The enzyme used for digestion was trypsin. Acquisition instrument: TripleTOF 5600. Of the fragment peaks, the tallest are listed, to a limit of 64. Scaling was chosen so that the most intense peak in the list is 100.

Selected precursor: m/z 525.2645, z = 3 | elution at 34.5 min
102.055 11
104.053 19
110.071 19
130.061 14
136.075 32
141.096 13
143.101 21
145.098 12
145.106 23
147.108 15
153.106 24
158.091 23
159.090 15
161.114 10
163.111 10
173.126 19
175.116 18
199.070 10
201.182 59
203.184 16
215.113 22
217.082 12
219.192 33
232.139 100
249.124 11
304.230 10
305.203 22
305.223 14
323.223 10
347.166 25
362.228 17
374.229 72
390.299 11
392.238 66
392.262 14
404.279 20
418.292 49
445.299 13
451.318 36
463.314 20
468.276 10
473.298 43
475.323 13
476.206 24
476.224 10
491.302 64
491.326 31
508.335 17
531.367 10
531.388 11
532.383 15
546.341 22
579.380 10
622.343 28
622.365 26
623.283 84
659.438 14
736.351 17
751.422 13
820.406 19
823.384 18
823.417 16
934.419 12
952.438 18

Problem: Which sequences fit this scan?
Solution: [+304.2054]-SVMESLFEDGR
Confidence in the match: near certain, 99%

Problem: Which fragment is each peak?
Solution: 232.139 [y2], 623.283 [y5], 392.238 [b1], 491.302 [b2], 473.298 [b2-H2O], 622.343 [b3], 347.166 [y3], 476.206 [y4], 158.091 [y1-NH3], 215.113 [y2-NH3], 463.314 [a2], 820.406 [b5-H2O], 104.053 [imm(M)], 823.384 [y7], 175.116 [y1], 952.438 [y8], 736.351 [y6], 934.419 [y8-H2O], 102.055 [imm(E)]

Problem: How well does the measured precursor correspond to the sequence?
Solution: The theoretical value, m/z 525.2660, yields a relative error of -2.8 ppm.